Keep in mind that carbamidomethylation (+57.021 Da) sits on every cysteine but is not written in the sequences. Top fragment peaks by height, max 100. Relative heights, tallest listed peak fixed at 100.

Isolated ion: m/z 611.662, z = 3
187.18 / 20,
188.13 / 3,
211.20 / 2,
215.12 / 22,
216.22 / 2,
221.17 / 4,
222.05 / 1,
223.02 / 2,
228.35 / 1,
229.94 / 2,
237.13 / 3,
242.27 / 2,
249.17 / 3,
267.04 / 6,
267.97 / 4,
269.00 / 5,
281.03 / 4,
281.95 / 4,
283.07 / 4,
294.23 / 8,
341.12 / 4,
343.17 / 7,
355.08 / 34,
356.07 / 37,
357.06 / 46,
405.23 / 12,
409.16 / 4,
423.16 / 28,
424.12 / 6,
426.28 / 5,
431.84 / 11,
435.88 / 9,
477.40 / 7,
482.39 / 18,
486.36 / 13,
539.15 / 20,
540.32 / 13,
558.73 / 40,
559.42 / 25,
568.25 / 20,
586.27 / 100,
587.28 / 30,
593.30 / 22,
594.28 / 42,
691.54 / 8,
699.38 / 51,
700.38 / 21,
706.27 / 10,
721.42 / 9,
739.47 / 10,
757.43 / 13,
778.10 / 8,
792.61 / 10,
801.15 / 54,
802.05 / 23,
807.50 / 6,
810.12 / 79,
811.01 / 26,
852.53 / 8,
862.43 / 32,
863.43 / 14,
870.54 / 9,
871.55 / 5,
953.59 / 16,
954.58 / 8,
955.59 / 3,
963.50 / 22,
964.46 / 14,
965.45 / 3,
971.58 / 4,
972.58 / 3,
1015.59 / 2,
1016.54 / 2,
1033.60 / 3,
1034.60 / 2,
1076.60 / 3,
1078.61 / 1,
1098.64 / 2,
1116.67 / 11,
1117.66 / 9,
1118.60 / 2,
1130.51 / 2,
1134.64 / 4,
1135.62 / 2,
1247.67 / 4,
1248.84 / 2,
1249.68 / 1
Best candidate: TIQTISLLTYLYEM[Oxidation]K (0.99)
Calculated monoisotopic mass: 1831.9641 Da
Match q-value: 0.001
Source protein: Transcription regulatory protein SNF2 (SNF2, P22082)
Location: 799-813
Protein's organism: Saccharomyces cerevisiae
Annotation:
187.18,a2
215.12,b2
294.23,y2
343.17,b3
405.23,y3-H2O
423.16,y3
424.12,y3 M+1
426.28,b4-H2O
431.84,y6++
435.88,b8++
477.40,b9-H2O++
482.39,y7++
486.36,b9++
539.15,y8++
558.73,b10-H2O++
568.25,y4-H2O or b10++
586.27,y4
587.28,y4 M+1
699.38,y5
700.38,y5 M+1
706.27,b12++
739.47,b7-H2O
757.43,b7
801.15,y13-H2O++
810.12,y13++
852.53,b8-H2O
862.43,y6
863.43,y6 M+1
870.54,b8
871.55,b8 M+1
953.59,b9-H2O
963.50,y7
964.46,y7 M+1
971.58,b9
972.58,b9 M+1
1076.60,y8
1116.67,b10-H2O
1117.66,b10-H2O M+1
1134.64,b10
1135.62,b10 M+1
1247.67,b11
1248.84,b11 M+1

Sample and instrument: The sample derives from Saccharomyces cerevisiae. Conditions of this sample: material: Snf2-GFP affinity purification; extract: GFP nanobody pull-down, in-gel trypsin digest. Peptides were produced with trypsin as the protease. Which instrument? Orbitrap Fusion. The fragment scans are low resolution (about ±0.5 m/z).